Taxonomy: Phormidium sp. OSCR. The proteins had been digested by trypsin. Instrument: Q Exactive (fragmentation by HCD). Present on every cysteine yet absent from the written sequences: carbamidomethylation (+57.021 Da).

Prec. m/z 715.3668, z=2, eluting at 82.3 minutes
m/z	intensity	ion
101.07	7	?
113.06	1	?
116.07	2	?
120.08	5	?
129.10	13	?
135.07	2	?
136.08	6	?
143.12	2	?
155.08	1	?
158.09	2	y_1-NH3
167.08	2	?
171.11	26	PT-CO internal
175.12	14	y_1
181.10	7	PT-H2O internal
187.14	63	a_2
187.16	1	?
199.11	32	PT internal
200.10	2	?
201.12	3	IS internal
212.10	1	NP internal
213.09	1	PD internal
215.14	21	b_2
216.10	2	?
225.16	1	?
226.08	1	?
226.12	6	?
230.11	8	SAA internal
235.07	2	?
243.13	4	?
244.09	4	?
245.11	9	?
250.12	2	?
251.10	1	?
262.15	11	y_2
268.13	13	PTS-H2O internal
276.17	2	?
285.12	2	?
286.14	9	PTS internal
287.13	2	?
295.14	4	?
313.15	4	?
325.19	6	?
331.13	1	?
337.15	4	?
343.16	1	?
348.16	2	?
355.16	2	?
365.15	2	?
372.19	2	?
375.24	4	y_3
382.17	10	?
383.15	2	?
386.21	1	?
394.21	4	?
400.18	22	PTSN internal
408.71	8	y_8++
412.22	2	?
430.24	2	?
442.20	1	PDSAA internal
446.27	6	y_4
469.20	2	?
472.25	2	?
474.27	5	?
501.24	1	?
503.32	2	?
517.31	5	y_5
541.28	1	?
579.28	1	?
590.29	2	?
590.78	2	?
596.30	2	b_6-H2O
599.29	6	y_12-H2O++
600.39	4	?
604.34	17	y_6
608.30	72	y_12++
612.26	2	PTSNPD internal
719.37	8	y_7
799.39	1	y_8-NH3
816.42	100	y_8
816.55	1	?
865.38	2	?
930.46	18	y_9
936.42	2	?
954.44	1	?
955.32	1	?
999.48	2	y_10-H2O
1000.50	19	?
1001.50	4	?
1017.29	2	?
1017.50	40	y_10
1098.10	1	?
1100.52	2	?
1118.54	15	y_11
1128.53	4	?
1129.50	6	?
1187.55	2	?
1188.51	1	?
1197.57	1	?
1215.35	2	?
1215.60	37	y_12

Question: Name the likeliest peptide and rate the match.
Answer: TLPTSNPDSAAISR [0.99]

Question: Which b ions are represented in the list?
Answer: b2.

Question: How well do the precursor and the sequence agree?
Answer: -1.3 ppm, based on a calculated m/z of 715.3677.